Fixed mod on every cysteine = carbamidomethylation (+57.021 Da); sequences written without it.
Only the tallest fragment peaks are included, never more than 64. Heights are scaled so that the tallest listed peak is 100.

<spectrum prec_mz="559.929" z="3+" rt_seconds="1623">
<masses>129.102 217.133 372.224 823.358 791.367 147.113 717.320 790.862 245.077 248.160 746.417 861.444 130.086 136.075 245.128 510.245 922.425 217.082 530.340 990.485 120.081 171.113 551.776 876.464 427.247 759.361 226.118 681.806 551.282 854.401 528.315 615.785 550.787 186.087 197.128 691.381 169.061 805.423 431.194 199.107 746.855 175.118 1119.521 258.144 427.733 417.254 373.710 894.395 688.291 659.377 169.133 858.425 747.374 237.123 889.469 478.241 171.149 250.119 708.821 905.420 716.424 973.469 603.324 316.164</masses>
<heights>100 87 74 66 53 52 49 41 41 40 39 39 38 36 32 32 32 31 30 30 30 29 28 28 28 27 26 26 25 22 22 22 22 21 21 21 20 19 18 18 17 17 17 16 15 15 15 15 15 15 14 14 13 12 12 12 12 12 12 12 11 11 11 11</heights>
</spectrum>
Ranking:
* PFADQEEDSEIRNK (confidence 99%)
Mods: none; Formula: C70H108N20O28; Calculated mass: 1676.7642 Da; Matched intensity: 46%; Bonds covered: 12 of 13; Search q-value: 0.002; Residues whose order the peaks leave open: R12-N13
What each peak is: {"immonium F": 120.081, "y1-H2O": 129.102, "y1-NH3": 130.086, "y1": 147.113, "a2": 217.133, "b2": 245.128, "b3": 316.164, "y6 2+": 373.710, "y3": 417.254, "b4": 431.194, "y4": 530.340, "y10-NH3 2+": 615.785, "y5": 659.377, "y11 2+": 681.806, "b6": 688.291, "y12-NH3 2+": 708.821, "y12 2+": 717.320, "y6": 746.417, "y13 2+": 790.862, "y13 2+ M+1": 791.367, "y7": 861.444, "y8-NH3": 973.469, "y8": 990.485, "y9": 1119.521}

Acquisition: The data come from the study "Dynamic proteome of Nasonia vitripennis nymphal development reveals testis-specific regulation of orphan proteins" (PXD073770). Sample organism: Nasonia vitripennis. enzyme=trypsin. Instrument used: Q Exactive HF.